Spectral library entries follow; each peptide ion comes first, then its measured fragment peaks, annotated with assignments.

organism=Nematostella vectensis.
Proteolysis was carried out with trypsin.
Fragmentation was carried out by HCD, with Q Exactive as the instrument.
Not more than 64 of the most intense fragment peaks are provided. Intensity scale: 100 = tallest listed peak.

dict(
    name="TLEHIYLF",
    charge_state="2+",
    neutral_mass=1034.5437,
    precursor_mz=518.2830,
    msms={72.082: 14, 74.061: (6, "a1"), 84.045: (5, "imm(E-H2O)"), 84.082: 42, 86.097: (95, "imm(L/I)"), 87.056: 11, 97.721: 2, 97.727: 3, 101.108: 5, 102.056: (7, "imm(E)"), 104.053: 5, 110.072: (10, "imm(H)"), 120.081: (100, "imm(F)"), 129.103: 22, 130.087: 5, 133.044: 2, 133.061: 26, 136.076: (19, "imm(Y)"), 142.062: 4, 147.113: 3, 166.087: (52, "y1"), 175.120: 5, 187.144: (18, "a2"), 201.124: 14, 229.120: 4, 249.160: 3, 263.103: 3, 267.110: (5, "internal-EH"), 279.171: (7, "y2"), 306.024: 3, 351.044: 5, 365.201: 7, 374.139: 3, 380.192: (9, "internal-LEH"), 397.158: 3, 404.665: 3, 432.660: 5, 439.196: 5, 442.279: 2, 452.203: 15, 452.697: 9, 453.245: (3, "a4"), 454.675: 18, 461.209: 18, 481.242: (15, "b4"), 487.702: 5, 488.196: 5, 496.130: 3, 496.709: 14, 500.710: 5, 501.204: 6, 509.717: 41, 510.211: 29, 539.327: 6, 566.330: (6, "a5"), 594.325: (23, "b5"), 656.163: 11, 658.158: 5, 729.393: (3, "a6"), 739.368: 3, 749.285: 2, 757.389: (20, "b6"), 829.271: 2, 846.299: 3}
)
Confidence: 0.90

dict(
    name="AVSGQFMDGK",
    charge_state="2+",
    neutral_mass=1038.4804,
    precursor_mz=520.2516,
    msms={72.082: (44, "imm(V)"), 83.061: 1, 84.045: (3, "imm(Q-NH3)"), 84.082: (15, "imm(K-NH3)"), 86.097: 11, 94.413: 1, 96.599: 2, 97.726: 1, 101.072: (8, "imm(Q)"), 101.108: (1, "imm(K)"), 102.056: 1, 104.054: (2, "imm(M)"), 110.072: 66, 117.066: (2, "internal-SG-CO"), 120.081: (15, "imm(F)"), 129.103: (26, "y1-H2O"), 130.087: (2, "y1-NH3"), 133.043: 1, 137.143: 1, 138.067: 5, 143.118: (100, "a2"), 145.061: (5, "internal-SG"), 147.113: (5, "y1"), 159.092: 5, 159.113: 1, 171.113: (31, "b2"), 176.108: 1, 186.088: (2, "internal-GQ"), 187.108: (1, "y2-NH3"), 195.089: 1, 199.145: 1, 204.135: (14, "y2"), 222.132: 1, 237.124: 1, 244.166: 8, 258.146: (5, "b3"), 273.120: (7, "internal-SGQ"), 296.152: 14, 301.156: 1, 301.186: 8, 319.163: (13, "y3"), 324.146: 15, 325.187: 2, 420.185: 2, 432.228: 4, 443.230: (1, "b5"), 450.205: (10, "y4"), 463.213: 1, 475.226: 1, 551.231: 2, 597.272: (15, "y5"), 608.288: 2, 708.308: (4, "y6-NH3"), 716.378: 27, 782.353: (12, "y7"), 852.357: (2, "y8-NH3"), 869.382: (45, "y8"), 902.459: 19}
)
Confidence: 0.99